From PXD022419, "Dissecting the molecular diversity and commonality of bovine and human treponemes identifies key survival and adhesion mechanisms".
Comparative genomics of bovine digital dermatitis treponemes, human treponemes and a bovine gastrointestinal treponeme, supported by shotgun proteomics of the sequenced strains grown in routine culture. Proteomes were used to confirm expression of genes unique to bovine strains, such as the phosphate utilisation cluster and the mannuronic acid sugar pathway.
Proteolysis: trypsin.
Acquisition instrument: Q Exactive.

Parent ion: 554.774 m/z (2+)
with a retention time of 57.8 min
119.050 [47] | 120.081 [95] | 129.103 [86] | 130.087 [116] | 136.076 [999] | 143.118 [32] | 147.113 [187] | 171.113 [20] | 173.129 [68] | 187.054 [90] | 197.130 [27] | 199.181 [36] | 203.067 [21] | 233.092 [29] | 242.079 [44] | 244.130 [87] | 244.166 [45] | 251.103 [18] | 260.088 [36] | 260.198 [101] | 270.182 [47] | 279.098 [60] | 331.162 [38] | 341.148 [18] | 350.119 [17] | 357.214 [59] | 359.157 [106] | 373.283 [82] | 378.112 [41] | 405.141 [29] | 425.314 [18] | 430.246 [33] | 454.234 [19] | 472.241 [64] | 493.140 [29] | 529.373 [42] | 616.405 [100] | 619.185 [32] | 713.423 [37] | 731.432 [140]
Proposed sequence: C[+39.9949]AYDSGVLIK
Assignment confidence: medium
Lower-ranked matches: -
Precursor neutral mass: 1107.533 Da
Explained peaks: 129.103 [y1-H2O]; 130.087 [y1-NH3]; 136.076 [imm. Y]; 147.113 [y1]; 187.054 [a2]; 203.067 [int. DS]; 242.079 [int. DSG-H2O]; 244.130 [int. SGV]; 251.103 [int. YD-CO]; 260.088 [int. DSG]; 260.198 [y2]; 270.182 [int. GVL]; 279.098 [int. YD]; 350.119 [a3]; 357.214 [y7-H2O^2]; 359.157 [int. DSGV]; 373.283 [y3]; 378.112 [b3]; 493.140 [b4]; 529.373 [y5]; 616.405 [y6]; 619.185 [b6-H2O]; 713.423 [y7-H2O]; 731.432 [y7]